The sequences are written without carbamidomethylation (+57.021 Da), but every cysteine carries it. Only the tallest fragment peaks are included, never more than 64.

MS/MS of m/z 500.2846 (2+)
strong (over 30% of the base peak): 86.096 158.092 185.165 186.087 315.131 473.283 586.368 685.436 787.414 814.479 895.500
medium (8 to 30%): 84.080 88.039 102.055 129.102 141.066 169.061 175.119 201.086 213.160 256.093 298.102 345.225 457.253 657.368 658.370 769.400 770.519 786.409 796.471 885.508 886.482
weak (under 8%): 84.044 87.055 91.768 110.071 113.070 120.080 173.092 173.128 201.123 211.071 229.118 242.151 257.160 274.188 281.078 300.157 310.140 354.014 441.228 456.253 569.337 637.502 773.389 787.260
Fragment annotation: 175.12 (y1) | 274.19 (y2) | 345.23 (y3) | 473.28 (y4) | 586.37 (y5) | 685.44 (y6) | 814.48 (y7) | 885.51 (y8) | 186.09 (b2) | 315.13 (b3) | 257.16 (y2-NH3) | 456.25 (y4-NH3) | 569.34 (y5-NH3) | 796.47 (y7-H2O) | 169.06 (b2-NH3) | 298.10 (b3-NH3) | 87.06 (a1) | 158.09 (a2) | 173.09 (internal AE-CO) | 185.17 (internal VL-CO) | 201.09 (internal AE) | 201.12 (internal EV-CO) | 213.16 (internal VL) | 229.12 (internal EV) | 242.15 (internal LQ) | 300.16 (internal AEV) | 84.04 (E-H2O immonium) | 86.10 (L/I immonium) | 102.06 (E immonium)
Ranked matches:
- NAEVLQAVR (0.99)
Calculated monoisotopic mass: 998.5509 Da
Intensity explained: 66%
From protein: Glutathione S-transferase, N-terminal domain-containing protein (TGME49_249630, S8EVR1)
Residues: 410-418
Measured neutral mass: 998.555 Da
Order taken from the database: none

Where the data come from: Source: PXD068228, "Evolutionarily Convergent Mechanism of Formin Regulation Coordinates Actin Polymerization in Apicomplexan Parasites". The sample was sourced from Toxoplasma gondii ME49. Bead-bound proteins boiled in reducing buffer, partly separated on 12% Bis-Tris gel, Coomassie-stained, excised, reduced, alkylated, trypsin-digested in gel; 2 h C18 nanoLC on Orbitrap Eclipse, data-dependent HCD MS2. Sample conditions: strain: ME49; extract: in-gel tryptic digest. Proteins were proteolysed with trypsin. The instrument was Orbitrap Eclipse.